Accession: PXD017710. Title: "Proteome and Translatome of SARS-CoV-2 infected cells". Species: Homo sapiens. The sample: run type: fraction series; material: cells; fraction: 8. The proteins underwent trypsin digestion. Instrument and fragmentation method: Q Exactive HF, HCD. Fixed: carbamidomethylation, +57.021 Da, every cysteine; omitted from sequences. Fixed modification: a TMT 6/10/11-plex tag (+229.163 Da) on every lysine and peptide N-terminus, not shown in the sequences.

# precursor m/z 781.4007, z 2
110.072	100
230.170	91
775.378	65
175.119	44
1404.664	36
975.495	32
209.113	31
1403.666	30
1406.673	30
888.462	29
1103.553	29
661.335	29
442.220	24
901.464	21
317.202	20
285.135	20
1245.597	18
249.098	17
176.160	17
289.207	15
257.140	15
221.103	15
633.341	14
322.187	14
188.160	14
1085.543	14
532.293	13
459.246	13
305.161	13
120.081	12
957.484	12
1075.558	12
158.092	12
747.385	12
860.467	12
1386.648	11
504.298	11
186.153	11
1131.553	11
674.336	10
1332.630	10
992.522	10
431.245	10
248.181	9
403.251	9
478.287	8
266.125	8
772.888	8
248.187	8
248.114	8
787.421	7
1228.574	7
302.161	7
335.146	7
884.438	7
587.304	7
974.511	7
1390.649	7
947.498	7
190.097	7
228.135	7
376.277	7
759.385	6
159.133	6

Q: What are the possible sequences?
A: SNTENLSQHFR [0.99]

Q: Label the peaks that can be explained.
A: H immonium = 110.072; F immonium = 120.081; y1-NH3 = 158.092; y1 = 175.119; internal NL = 228.135; whole tag = 230.170; internal HF-CO = 257.140; internal QH = 266.125; internal HF = 285.135; a1 = 289.207; y2-NH3 = 305.161; b1 = 317.202; y2 = 322.187; a2 = 403.251; b2 = 431.245; y3-NH3 = 442.220; y3 = 459.246; a3 = 504.298; b3 = 532.293; y4 = 587.304; a4 = 633.341; b4 = 661.335; y5 = 674.336; a5 = 747.385; p-NH3^2+ = 772.888; b5 = 775.378; y6 = 787.421; a6 = 860.467; y7-NH3 = 884.438; b6 = 888.462; y7 = 901.464; a7 = 947.498; b7-H2O = 957.484; b7 = 975.495; a8 = 1075.558; b8-H2O = 1085.543; b8 = 1103.553; y9 = 1131.553; y10-NH3 = 1228.574; y10 = 1245.597

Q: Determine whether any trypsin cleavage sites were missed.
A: No, none.

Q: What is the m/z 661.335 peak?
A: The peak at m/z 661.335 is assigned to b4, which represents the first 4 residues (SNTE), charge 1+.

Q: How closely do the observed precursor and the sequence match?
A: The m/z calculates to 781.3997, so the error is +1.3 ppm.